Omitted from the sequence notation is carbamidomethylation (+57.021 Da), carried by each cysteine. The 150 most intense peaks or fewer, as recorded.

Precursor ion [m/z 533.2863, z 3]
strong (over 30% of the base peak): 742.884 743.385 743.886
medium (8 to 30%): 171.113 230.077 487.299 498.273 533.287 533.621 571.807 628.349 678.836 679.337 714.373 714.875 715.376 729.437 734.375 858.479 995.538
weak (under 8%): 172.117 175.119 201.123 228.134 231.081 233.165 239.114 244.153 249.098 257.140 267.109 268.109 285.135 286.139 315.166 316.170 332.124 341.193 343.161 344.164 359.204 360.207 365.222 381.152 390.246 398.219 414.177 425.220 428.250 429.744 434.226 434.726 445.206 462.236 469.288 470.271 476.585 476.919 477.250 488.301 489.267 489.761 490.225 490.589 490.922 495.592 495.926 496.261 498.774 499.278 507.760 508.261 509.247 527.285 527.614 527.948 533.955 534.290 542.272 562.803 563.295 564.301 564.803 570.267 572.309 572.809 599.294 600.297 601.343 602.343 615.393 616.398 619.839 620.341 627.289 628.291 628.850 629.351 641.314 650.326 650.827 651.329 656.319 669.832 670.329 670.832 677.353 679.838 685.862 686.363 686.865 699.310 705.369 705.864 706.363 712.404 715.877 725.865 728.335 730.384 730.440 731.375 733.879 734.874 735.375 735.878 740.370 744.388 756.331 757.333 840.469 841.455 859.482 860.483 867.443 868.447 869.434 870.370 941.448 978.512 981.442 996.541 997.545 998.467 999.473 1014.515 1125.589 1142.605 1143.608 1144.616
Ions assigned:
  742.884 y13^2
  743.385 y13^2 M+1
  743.886 y13^2 M+2
  714.373 y12^2
  487.299 y4
  533.287 p^3
  533.621 p^3 M+1
  714.875 y12^2 M+1
  858.479 y7
  498.273 y8^2
  171.113 b2
  995.538 y8
  729.437 y6
  571.807 y9^2
  628.349 y10^2
  734.375 y13-NH3^2
  230.077 int(GGD)
  715.376 y12^2 M+2
  498.774 y8^2 M+1
  533.955 p^3 M+2
  343.161 b4
  572.309 y9^2 M+1
  628.850 y10^2 M+1
  859.482 y7 M+1
  744.388 y13^2 M+3
  996.541 y8 M+1
  734.874 y13-NH3^2 M+1
  733.879 y13-H2O^2
  488.301 y4 M+1
  315.166 a4
  1142.605 y9
  495.592 y13^3
  285.135 int(FH)
  615.393 y5
  685.862 y11^2
  495.926 y13^3 M+1
  267.109 int(HE)
  1143.608 y9 M+1
  629.351 y10^2 M+2
  686.363 y11^2 M+1
  476.585 y12^3
  705.864 y12-NH3^2
  735.375 y13-NH3^2 M+2
  286.139 int(GDL)
  730.440 y6 M+1
  841.455 y7-NH3
  572.809 y9^2 M+2
  509.247 int(HENK)
  978.512 y8-NH3
  470.271 y4-NH3
  228.134 b3
  489.761 y8-NH3^2
  476.919 y12^3 M+1
  712.404 y6-NH3
  997.545 y8 M+2
  715.877 y12^2 M+3
  534.290 p^3 M+3
  499.278 y8^2 M+2
  496.261 y13^3 M+2
  244.153 y4^2
  527.614 p-NH3^3
  840.469 y7-H2O
  860.483 y7 M+2
  414.177 int(FHE)
  706.363 y12-NH3^2 M+1
  390.246 y3
  735.878 y13-NH3^2 M+3
  268.109 int(HE) M+1
  469.288 y4-H2O
  563.295 y9-NH3^2
  365.222 y6^2
  616.398 y5 M+1
  398.219 int(LFH)
  705.369 y12-H2O^2
  429.744 y7^2
  527.285 p-H2O^3
  257.140 int(FH-CO)
  489.267 y8-H2O^2
  686.865 y11^2 M+2
  239.114 int(HE-CO)
  249.098 int(HE-H2O)
  341.193 int(PSR)
  344.164 b4 M+1
  477.250 y12^3 M+2
  619.839 y10-NH3^2
  231.081 int(GGD) M+1
  381.152 int(HEN)
  316.170 a4 M+1
  527.948 p-NH3^3 M+1
  172.117 b2 M+1
  1125.589 y9-NH3
  740.370 b7
  562.803 y9-H2O^2
  677.353 y11-NH3^2
  1144.616 y9 M+2
  620.341 y10-NH3^2 M+1
Top candidate: LGGDLFHENKPSRK - high, 99%
Formula: C70H112N22O21
Calculated mass: 1596.8372 Da
Error: -0.1 ppm
Share of listed intensity explained: 84%
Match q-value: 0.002
Protein match: Double-strand break repair protein MRE11 (MRE11, P49959)
Protein positions: 57-70
Species: Homo sapiens
Cleavage: one end was not made by the enzyme
Residues whose order the peaks leave open: S12-K14

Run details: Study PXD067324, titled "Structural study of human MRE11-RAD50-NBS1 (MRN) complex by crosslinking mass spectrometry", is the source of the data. The sample under study is from Homo sapiens. Enzyme: trypsin. Spectra from Orbitrap Exploris 480. Fragment m/z values are singly charged equivalents where a charge could be assigned, and as recorded otherwise.